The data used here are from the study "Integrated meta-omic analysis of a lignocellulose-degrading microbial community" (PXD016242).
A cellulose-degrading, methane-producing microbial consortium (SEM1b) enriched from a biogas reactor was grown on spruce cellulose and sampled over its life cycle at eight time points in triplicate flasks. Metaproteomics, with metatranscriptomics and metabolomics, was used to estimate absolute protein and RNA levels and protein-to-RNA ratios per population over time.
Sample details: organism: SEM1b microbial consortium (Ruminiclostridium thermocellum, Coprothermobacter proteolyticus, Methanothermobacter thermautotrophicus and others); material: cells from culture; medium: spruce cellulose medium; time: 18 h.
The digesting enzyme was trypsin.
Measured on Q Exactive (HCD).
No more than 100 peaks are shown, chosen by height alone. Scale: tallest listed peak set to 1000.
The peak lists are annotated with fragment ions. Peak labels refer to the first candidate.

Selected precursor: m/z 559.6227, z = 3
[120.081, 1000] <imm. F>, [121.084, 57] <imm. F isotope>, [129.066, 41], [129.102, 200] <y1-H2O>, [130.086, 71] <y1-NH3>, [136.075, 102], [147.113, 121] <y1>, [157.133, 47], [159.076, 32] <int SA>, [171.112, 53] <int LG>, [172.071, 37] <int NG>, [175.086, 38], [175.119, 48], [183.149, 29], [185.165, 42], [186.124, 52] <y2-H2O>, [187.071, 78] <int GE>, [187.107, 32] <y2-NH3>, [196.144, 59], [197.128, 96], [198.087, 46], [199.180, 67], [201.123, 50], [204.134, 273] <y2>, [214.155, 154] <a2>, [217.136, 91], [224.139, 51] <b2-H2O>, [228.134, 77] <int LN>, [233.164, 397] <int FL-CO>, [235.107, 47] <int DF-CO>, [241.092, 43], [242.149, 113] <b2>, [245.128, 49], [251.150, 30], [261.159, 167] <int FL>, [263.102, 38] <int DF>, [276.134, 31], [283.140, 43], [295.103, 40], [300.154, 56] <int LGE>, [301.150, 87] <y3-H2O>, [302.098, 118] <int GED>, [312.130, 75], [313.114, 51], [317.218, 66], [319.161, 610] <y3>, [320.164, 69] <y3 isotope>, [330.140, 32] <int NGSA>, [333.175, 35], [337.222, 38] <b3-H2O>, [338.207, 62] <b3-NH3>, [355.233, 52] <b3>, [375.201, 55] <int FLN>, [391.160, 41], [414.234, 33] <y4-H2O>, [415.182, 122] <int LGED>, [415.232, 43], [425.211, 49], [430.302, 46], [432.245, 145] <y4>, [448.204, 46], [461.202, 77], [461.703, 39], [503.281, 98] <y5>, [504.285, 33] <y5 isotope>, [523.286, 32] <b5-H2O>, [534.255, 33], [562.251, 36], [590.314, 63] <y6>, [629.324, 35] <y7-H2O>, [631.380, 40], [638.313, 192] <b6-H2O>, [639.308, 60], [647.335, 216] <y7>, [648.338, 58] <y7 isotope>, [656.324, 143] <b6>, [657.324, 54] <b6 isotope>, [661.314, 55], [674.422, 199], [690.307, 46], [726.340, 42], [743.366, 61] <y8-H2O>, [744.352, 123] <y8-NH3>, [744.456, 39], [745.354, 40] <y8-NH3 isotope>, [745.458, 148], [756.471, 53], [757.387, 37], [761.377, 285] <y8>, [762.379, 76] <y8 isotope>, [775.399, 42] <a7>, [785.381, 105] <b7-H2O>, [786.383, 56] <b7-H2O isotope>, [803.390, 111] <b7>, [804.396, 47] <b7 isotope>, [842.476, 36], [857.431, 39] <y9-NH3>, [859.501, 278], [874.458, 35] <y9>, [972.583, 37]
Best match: QILGEDFLNGSAIN(+0.98)GK - 99%
Modifications: deamidation on N14; Molecular formula: C73H117N19O26; Matched intensity: 71%; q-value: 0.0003; Organism: Thermoclostridium stercorarium; Measured neutral mass: 1675.846 Da; Residues whose order the peaks leave open: Q1-I2, G4-D6